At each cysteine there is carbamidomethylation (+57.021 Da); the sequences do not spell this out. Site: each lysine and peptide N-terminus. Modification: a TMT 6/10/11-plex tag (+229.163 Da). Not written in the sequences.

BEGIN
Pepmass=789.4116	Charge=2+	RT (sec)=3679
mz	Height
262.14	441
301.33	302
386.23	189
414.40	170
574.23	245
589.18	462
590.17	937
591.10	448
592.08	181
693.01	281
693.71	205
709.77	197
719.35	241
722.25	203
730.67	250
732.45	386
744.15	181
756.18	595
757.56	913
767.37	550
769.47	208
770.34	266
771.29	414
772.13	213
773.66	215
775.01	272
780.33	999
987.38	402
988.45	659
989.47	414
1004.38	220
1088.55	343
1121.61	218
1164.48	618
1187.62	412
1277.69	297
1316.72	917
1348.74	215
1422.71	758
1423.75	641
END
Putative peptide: AICTQGEVVESR (99%)
Formula: C62[13C]4H113N18[15N]O23S; Intensity explained: 35%; Bond coverage: 7 of 11; Source protein: Ubiquitinconjugating enzyme subfamily protein (PAPYR_6789, A0ABQ8UK41); Neutral mass: 1576.809 Da; Order taken from the database: T4-E7, S11-R12
Fragment annotation: y2+ at 262.14; y5+ at 589.18; y9+ at 1004.38; y10+ at 1164.48; y11+ at 1277.69; b1+ at 301.33; b2+ at 414.40; b3+ at 574.23; b8+ at 1088.55; b9+ at 1187.62; b10+ at 1316.72; a2+ at 386.23; p-H2O++ at 780.33

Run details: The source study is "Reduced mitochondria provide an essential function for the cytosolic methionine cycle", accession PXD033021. In terms of species, the sample is from Paratrimastix pyriformis. Sample details: material: cells; tmt channels: differential centrifugation subcellular fractions (LOPIT). The peptides result from digestion with trypsin. The fragmentation method was CID, and the measurements were made on Orbitrap Fusion. Low-resolution MS/MS; allow 0.5 m/z on fragment masses.